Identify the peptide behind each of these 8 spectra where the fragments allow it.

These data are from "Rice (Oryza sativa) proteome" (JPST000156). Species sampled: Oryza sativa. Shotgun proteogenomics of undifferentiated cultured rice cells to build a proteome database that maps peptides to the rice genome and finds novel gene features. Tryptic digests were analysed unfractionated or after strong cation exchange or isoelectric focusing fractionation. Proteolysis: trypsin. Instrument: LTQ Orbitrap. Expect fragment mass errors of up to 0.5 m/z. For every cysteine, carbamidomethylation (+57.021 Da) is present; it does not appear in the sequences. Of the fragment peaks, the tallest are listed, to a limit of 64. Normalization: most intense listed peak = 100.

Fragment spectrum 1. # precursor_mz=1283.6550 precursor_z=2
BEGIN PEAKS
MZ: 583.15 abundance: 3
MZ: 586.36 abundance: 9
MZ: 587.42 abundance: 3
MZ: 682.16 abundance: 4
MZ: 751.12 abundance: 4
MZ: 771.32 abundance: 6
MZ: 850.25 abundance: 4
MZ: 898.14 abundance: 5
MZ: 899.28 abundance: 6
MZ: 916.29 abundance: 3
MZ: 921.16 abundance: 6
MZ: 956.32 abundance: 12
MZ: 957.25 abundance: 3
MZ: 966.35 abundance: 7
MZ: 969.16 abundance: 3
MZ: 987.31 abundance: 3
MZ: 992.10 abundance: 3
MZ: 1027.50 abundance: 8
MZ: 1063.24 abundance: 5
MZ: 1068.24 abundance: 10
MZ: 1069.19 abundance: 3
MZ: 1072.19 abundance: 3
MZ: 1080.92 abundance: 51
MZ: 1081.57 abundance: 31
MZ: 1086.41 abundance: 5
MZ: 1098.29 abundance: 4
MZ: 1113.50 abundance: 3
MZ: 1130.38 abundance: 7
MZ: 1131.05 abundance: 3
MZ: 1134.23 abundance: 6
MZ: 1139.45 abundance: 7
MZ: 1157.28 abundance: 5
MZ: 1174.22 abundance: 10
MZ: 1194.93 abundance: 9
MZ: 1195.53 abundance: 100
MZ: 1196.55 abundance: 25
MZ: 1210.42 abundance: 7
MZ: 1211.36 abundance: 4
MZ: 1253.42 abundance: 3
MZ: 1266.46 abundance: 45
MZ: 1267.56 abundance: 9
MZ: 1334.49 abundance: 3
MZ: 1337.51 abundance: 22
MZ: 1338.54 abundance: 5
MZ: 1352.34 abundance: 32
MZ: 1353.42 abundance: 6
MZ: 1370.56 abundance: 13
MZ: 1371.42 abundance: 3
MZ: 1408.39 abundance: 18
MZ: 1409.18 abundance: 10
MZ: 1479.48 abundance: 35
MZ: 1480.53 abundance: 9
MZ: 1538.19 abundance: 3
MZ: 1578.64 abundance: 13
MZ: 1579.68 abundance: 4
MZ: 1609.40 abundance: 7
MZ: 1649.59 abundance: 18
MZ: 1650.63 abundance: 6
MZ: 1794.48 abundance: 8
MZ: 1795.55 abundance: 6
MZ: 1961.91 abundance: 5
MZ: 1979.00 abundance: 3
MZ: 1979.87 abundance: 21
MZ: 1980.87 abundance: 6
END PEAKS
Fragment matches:
586.36  y6
771.32  y9
899.28  y11
956.32  y12
1027.50  y13
1098.29  y14
1195.53  y15
1266.46  y16
1337.51  y17
1408.39  y18
1479.48  y19
1578.64  y20
1649.59  y21
1080.92  y28(2+)
1130.38  y29(2+)
1174.22  y30(2+)
916.29  b11
987.31  b12
1086.41  b13
1157.28  b14
1370.56  b17
1979.87  b26
898.14  b11-H2O
1068.24  b13-H2O
1139.45  b14-H2O
1210.42  b15-H2O
1961.91  b26-H2O
587.42  y6+i
957.25  y12+i
1069.19  b13-H2O+i
1196.55  y15+i
1211.36  b15-H2O+i
1267.56  y16+i
1338.54  y17+i
1371.42  b17+i
1480.53  y19+i
1579.68  y20+i
1650.63  y21+i
1980.87  b26+i
Sequence: FASVPSGGGGVAVAAAAPAAGGAGGAPAAEAK picked at isotope +1, probability 0.99

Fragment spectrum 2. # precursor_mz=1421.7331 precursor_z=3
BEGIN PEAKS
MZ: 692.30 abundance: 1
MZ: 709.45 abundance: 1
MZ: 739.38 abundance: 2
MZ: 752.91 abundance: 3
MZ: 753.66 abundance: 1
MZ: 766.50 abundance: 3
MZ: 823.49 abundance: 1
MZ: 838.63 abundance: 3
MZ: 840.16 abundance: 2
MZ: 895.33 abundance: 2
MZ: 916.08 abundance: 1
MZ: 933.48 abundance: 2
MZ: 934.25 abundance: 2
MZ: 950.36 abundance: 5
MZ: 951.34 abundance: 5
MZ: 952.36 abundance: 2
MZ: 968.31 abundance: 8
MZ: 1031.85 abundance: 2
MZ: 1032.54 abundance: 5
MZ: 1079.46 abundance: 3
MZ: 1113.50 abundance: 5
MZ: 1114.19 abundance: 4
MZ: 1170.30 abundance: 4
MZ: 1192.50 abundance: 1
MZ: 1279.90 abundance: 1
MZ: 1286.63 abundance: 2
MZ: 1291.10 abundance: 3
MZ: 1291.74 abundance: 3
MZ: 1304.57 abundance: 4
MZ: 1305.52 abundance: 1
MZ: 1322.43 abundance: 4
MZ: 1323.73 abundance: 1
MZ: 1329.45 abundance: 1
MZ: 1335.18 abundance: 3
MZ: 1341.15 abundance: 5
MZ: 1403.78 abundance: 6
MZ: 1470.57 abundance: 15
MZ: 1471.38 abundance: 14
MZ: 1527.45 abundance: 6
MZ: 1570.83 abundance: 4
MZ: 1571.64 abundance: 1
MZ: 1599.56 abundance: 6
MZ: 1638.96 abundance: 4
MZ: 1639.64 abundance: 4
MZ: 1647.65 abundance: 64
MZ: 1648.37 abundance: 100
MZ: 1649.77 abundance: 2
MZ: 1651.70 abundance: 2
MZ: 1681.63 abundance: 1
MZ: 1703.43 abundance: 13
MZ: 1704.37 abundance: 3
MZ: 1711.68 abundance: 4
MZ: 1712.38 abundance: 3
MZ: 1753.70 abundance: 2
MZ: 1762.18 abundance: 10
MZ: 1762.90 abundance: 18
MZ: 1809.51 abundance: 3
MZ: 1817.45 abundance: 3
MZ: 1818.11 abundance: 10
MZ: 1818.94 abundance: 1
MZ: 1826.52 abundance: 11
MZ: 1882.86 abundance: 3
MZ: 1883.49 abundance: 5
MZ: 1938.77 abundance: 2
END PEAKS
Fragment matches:
766.50  y6
1079.46  y9
752.91  y13(2+)
838.63  y15(2+)
1032.54  y18(2+)
1114.19  y19(2+)
1291.74  y22(2+)
1648.37  y29(2+)
1712.38  y30(2+)
1762.90  y31(2+)
1826.52  y32(2+)
1883.49  y33(2+)
739.38  b6
1703.43  y30-H2O(2+)
1818.11  y32-H2O(2+)
Sequence: LQQQLQTQPGSLPFDEILYCN[Deamidated]IGNPQSLGQKPVTFFR, probability 0.30; LQQQLQTQPGSLPFDEILYCNIGN[Deamidated]PQSLGQKPVTFFR, probability 0.25; LQQQLQTQPGSLPFDEILYCNIGNPQSLGQKPVTFFR picked at isotope +1, probability 0.20; LQQQLQTQPGSLPFDEILYCNIGNPQ[Deamidated]SLGQKPVTFFR, probability 0.10

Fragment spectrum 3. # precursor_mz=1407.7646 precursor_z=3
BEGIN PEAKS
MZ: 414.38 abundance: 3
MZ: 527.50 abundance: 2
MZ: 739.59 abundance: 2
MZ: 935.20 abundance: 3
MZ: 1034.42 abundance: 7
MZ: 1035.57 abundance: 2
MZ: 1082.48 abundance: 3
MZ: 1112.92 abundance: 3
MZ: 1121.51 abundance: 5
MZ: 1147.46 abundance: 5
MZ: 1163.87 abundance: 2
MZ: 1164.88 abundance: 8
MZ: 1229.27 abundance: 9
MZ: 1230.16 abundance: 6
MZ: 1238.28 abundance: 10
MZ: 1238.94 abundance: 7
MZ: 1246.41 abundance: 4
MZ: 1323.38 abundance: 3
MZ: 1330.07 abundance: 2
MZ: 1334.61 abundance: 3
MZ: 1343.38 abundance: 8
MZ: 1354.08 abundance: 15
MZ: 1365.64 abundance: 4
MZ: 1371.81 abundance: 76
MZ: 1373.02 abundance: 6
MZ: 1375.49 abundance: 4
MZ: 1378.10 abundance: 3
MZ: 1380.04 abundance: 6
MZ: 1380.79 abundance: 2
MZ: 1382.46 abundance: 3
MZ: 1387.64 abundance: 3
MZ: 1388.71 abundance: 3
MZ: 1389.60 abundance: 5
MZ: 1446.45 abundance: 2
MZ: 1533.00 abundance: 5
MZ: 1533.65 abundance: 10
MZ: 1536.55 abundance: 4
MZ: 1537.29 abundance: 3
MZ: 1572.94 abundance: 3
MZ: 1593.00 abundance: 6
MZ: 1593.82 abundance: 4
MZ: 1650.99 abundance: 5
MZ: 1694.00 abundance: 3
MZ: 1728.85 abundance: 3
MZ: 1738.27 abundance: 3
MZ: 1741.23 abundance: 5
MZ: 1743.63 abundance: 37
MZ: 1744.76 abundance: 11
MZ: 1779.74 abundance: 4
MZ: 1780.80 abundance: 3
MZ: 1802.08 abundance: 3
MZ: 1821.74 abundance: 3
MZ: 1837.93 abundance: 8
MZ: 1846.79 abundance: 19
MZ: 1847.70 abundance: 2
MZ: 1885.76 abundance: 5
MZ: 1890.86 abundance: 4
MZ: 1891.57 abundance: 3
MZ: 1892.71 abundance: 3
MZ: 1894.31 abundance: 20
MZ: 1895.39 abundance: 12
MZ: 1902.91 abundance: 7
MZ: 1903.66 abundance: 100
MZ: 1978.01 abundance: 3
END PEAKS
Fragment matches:
1147.46  y11
1375.49  y13
1533.65  y15
1743.63  y17
1890.86  y18
1978.01  y19
1082.48  y21(2+)
1163.87  y22(2+)
1741.23  y32(2+)
1780.80  b16
1238.94  b22(2+)
1387.64  b25(2+)
1537.29  b28(2+)
1738.27  b32(2+)
1903.66  b35(2+)
1354.08  y37-H2O(3+)
1112.92  b20-H2O(2+)
1744.76  y17+i
Sequence: AAIRDPDPVVFLEN[Deamidated]ELLYGESFPISAEVLDSSFALPIGK picked at isotope +1, probability 0.50; AAIRDPDPVVFLENELLYGESFPISAEVLDSSFALPIGK picked at isotope +2, probability 0.40

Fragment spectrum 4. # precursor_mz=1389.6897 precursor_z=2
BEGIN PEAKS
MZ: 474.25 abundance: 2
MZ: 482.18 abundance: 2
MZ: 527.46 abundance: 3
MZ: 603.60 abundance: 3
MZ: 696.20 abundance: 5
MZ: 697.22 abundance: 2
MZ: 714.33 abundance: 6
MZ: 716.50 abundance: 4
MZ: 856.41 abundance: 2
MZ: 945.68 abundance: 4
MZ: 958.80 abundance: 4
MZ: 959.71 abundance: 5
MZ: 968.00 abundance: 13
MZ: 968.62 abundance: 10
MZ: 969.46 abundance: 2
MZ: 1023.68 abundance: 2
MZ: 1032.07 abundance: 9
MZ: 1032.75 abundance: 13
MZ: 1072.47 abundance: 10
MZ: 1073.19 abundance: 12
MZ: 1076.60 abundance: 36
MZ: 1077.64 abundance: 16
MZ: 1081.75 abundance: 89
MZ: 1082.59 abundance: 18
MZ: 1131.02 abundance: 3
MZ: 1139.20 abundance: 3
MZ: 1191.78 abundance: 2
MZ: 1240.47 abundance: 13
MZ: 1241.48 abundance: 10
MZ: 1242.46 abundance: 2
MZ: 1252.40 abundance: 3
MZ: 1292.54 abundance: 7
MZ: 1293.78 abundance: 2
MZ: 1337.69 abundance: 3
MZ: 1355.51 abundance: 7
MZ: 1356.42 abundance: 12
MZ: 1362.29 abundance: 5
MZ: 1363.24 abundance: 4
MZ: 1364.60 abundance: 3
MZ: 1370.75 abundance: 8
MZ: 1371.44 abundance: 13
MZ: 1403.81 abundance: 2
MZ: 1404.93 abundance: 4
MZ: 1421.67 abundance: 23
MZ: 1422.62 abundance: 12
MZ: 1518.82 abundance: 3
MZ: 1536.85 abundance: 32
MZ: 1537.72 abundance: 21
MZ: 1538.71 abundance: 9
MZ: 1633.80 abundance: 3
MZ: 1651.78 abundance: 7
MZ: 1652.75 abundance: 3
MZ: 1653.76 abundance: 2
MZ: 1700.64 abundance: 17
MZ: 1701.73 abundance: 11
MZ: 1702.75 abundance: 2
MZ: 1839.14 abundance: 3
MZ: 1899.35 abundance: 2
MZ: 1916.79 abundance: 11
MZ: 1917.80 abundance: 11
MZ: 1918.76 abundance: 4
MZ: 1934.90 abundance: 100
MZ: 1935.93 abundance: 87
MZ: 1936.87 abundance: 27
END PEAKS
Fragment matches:
474.25  y4
716.50  y6
945.68  y8
1076.60  y9
1191.78  y10
1292.54  y11
1421.67  y12
1536.85  y13
1651.78  y14
1934.90  y16
968.00  y16(2+)
1032.07  y17(2+)
1081.75  y18(2+)
1139.20  y19(2+)
714.33  b7
1240.47  b11
1355.51  b12
1700.64  b15
1403.81  y12-H2O
1518.82  y13-H2O
1633.80  y14-H2O
1916.79  y16-H2O
1072.47  y18-H2O(2+)
482.18  b5-H2O
696.20  b7-H2O
1337.69  b12-H2O
697.22  b7-H2O+i
1077.64  y9+i
1241.48  b11+i
1422.62  y12+i
1537.72  y13+i
1652.75  y14+i
1701.73  b15+i
1917.80  y16-H2O+i
1935.93  y16+i
Sequence: SSVLLDVKPWDDETDMTKLEEAVR picked at isotope +2, probability 0.99

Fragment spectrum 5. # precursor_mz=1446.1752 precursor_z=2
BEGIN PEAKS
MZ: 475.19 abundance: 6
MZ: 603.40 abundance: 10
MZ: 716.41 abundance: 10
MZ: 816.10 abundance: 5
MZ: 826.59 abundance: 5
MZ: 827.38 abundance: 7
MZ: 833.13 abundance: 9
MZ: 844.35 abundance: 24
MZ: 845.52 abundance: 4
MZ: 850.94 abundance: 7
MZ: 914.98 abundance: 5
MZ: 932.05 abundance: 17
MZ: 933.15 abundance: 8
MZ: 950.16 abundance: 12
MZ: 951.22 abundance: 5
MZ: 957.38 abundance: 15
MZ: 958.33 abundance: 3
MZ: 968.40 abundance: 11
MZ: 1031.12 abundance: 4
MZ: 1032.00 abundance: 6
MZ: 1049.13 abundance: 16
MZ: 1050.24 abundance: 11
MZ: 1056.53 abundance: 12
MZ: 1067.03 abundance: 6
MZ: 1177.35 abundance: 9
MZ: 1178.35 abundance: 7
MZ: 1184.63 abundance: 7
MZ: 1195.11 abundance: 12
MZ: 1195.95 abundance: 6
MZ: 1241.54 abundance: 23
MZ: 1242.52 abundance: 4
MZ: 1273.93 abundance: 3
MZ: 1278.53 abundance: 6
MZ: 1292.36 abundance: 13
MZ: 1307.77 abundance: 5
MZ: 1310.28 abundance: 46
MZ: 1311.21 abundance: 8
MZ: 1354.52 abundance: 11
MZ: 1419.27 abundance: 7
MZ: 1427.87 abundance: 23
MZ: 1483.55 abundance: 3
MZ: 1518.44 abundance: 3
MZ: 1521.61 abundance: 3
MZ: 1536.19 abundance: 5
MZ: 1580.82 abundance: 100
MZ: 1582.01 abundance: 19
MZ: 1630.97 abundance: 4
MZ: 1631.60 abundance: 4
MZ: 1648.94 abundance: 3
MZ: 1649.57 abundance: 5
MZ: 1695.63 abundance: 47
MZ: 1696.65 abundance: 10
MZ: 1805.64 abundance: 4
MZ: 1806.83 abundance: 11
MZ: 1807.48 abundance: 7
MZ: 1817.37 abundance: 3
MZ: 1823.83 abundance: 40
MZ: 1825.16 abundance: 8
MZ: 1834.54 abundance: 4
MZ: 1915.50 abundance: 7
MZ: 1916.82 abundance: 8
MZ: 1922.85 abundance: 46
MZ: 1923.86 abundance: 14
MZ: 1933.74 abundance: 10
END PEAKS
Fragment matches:
475.19  y4
603.40  y5
716.41  y6
844.35  y7
957.38  y8
1056.53  y9
1184.63  y10
1241.54  y11
1354.52  y12
1483.55  y13
1580.82  y14
1695.63  y15
1823.83  y16
1922.85  y17
1307.77  y23(2+)
968.40  b8
1195.11  b10
1310.28  b11
1649.57  b14
1834.54  b16
1933.74  b17
827.38  y7-NH3
1806.83  y16-NH3
950.16  b8-H2O
1049.13  b9-H2O
1177.35  b10-H2O
1292.36  b11-H2O
1518.44  b13-H2O
1631.60  b14-H2O
1916.82  b17-NH3
845.52  y7+i
958.33  y8+i
1195.95  b10+i
1242.52  y11+i
1311.21  b11+i
1582.01  y14+i
1696.65  y15+i
1923.86  y17+i
Sequence: EFCCNGTVVQDPELGQVIQLQGDQR picked at isotope +1, probability 0.99

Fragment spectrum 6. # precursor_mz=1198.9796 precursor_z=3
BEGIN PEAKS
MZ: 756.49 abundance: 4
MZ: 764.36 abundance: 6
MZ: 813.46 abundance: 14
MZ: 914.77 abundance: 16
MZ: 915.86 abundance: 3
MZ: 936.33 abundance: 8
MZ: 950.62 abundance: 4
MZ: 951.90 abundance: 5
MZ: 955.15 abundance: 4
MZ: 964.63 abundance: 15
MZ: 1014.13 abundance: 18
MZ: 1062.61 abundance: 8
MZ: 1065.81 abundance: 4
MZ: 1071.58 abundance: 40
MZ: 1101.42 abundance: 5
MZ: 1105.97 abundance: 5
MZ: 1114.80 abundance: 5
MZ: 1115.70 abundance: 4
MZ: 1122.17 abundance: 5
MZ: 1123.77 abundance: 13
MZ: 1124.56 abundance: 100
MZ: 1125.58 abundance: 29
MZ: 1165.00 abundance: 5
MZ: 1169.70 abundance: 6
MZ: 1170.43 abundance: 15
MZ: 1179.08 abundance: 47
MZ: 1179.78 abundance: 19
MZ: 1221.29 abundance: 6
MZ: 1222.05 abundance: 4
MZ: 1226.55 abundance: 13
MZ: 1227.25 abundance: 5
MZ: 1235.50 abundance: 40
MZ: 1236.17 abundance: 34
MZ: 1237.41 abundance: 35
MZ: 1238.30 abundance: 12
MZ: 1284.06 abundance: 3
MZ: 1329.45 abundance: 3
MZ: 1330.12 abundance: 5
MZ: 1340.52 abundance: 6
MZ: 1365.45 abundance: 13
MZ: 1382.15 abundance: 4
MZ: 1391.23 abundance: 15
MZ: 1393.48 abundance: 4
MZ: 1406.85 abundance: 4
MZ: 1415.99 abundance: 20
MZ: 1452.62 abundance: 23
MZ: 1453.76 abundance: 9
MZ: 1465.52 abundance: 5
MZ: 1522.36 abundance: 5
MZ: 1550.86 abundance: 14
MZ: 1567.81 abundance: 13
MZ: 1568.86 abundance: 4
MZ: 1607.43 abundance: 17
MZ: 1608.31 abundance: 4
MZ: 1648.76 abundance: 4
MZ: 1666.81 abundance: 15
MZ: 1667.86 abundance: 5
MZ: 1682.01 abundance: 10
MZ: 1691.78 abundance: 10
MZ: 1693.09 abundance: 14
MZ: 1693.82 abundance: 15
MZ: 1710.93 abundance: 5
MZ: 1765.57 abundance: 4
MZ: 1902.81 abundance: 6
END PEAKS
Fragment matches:
756.49  y7
813.46  y8
1124.56  y11
1452.62  y14
1567.81  y15
1666.81  y16
1902.81  y18
951.90  y18(2+)
1415.99  y28(2+)
1465.52  y29(2+)
1522.36  y30(2+)
1550.86  y31(2+)
1607.43  y32(2+)
1693.82  y34(2+)
764.36  b8
936.33  b10
1237.41  b13
1393.48  b15
1691.78  b18
914.77  b19(2+)
964.63  b20(2+)
1014.13  b21(2+)
1071.58  b22(2+)
1235.50  b25(2+)
1284.06  b26(2+)
1340.52  b27(2+)
1391.23  b28(2+)
1682.01  b34(2+)
1648.76  y16-H2O
1062.61  b22-H2O(2+)
1105.97  b23-H2O(2+)
1226.55  b25-H2O(2+)
1382.15  b28-H2O(2+)
1179.08  y23(2+) or b24(2+)
1365.45  y27(2+) or y13
1125.58  y11+i
1238.30  b13+i
1453.76  y14+i
1667.86  y16+i
Sequence: HAGDLGNVTAGEDGVANIHVVDSQIPLTGPNSIIGR picked at isotope +1, probability 0.99

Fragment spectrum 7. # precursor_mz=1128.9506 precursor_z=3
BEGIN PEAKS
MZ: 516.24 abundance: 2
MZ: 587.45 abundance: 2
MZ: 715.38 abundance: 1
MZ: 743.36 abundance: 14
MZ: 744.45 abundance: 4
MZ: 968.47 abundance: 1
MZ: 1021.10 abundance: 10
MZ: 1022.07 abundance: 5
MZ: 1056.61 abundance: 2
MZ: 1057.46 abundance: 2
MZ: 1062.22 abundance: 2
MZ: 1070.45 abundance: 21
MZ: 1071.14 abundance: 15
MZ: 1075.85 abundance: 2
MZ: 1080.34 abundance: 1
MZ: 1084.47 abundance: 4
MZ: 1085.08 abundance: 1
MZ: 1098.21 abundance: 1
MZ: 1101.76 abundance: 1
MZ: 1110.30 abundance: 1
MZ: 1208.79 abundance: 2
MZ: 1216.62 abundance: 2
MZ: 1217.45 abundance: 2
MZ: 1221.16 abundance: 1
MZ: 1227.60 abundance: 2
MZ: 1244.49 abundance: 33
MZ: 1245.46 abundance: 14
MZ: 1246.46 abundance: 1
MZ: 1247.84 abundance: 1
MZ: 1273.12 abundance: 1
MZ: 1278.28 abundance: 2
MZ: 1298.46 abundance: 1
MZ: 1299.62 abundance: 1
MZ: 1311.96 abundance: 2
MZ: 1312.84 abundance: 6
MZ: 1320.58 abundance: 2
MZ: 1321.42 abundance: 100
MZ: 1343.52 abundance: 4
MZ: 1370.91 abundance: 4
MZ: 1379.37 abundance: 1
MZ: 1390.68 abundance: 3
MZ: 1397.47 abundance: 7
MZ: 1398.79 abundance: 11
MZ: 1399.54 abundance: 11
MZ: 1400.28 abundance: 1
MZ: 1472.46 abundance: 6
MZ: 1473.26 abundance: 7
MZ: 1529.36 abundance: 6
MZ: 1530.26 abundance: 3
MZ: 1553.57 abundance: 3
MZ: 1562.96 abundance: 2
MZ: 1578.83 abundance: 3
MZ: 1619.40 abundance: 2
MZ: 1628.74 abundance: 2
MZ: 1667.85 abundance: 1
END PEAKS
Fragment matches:
1244.49  y11
1343.52  y12
1084.47  y19(2+)
1321.42  y24(2+)
1370.91  y25(2+)
1399.54  y26(2+)
1472.46  y27(2+)
1529.36  y28(2+)
1578.83  y29(2+)
587.45  b5
743.36  b7
1021.10  b19(2+)
1070.45  b20(2+)
1398.79  b26(2+)
1553.57  b29-H2O(2+)
744.45  b7+i
1245.46  y11+i
Sequence: KVVLFGVPGAFTPTCSNQHVPGFINQAEQLK picked at isotope +1, probability 0.90

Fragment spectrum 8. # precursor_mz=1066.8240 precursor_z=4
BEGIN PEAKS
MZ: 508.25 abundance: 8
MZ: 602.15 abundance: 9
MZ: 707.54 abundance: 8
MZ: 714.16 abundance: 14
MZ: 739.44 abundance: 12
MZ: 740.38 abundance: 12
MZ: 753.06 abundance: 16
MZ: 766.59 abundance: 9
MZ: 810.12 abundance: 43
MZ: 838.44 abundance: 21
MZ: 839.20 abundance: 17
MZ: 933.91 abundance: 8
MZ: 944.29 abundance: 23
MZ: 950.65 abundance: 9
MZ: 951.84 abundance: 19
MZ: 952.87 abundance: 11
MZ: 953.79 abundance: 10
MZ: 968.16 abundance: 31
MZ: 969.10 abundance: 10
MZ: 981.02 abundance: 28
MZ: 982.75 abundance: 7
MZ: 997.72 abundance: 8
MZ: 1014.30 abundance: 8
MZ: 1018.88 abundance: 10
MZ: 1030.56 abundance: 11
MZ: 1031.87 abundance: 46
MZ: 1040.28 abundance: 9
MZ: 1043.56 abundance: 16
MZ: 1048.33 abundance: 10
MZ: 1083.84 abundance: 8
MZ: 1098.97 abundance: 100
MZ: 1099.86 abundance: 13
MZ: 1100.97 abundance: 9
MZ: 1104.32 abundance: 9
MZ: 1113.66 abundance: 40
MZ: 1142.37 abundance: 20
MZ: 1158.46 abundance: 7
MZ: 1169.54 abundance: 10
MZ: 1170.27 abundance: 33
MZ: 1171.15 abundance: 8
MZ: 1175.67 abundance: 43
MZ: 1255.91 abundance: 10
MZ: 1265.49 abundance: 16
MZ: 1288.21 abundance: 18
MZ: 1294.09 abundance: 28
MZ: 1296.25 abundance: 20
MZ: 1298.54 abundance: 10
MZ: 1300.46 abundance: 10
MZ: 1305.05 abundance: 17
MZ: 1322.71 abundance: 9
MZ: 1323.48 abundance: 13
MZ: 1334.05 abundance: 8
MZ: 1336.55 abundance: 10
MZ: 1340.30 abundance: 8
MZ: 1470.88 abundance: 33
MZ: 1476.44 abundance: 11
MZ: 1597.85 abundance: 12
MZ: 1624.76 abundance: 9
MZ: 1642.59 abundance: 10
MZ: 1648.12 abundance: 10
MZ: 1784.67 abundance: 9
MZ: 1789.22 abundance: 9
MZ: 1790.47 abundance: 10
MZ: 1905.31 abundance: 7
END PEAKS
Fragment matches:
766.59  y6
753.06  y13(2+)
810.12  y14(2+)
838.44  y15(2+)
1031.87  y18(2+)
1113.66  y19(2+)
1170.27  y20(2+)
1470.88  y25(2+)
981.02  y25(3+)
1648.12  y29(2+)
1098.97  y29(3+)
1255.91  y33(3+)
1298.54  y34(3+)
739.44  b6
1294.09  b22(2+)
950.65  b8-H2O
1018.88  y26(3+) or b18(2+)
1175.67  y31(3+) or y10-NH3
1322.71  b12 or b23(2+)
1789.22  y16 or b32-NH3(2+)
Sequence: LQQQLQTQPGSLPFDEILYCNIGNPQSLGQKPVTFFR picked at isotope +2, probability 0.90